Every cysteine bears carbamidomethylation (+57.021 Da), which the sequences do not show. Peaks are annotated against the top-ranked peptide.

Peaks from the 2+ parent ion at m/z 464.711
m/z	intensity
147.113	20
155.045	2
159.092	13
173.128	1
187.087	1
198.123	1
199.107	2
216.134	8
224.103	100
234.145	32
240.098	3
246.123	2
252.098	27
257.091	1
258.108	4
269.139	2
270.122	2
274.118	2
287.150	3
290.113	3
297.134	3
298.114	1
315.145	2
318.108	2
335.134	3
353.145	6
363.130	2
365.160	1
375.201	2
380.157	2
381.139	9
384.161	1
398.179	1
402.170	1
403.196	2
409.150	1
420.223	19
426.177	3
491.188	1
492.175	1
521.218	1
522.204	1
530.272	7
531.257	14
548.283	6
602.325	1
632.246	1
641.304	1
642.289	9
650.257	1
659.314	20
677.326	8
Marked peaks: 147.113: y1 +K, 234.145: y2 +S, 420.223: y3 +W, 548.283: y4 +Q, 677.326: y5 +E, 155.045: b2 +N[-17.0265]G, 252.098: b3 +P, 381.139: b4 +E, 216.134: y2-H2O, 403.196: y3-NH3, 530.272: y4-H2O, 531.257: y4-NH3, 659.314: y5-H2O, 363.130: b4-H2O, 491.188: b5-H2O, 492.175: b5-NH3, 224.103: a3, 353.145: a4, 240.098: internal-EQ-H2O, 246.123: internal-WS-CO, 258.108: internal-EQ, 274.118: internal-WS, 287.150: internal-QW-CO, 315.145: internal-QW, 159.092: immonium W
Proposed peptide: N[-17.0265]GPEQWSK (fair)
Measured neutral mass: 927.407 Da

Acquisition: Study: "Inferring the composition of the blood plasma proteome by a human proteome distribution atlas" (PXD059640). Taxonomy: Homo sapiens. The digestion used trypsin. Instrument = Q Exactive; fragmentation = HCD.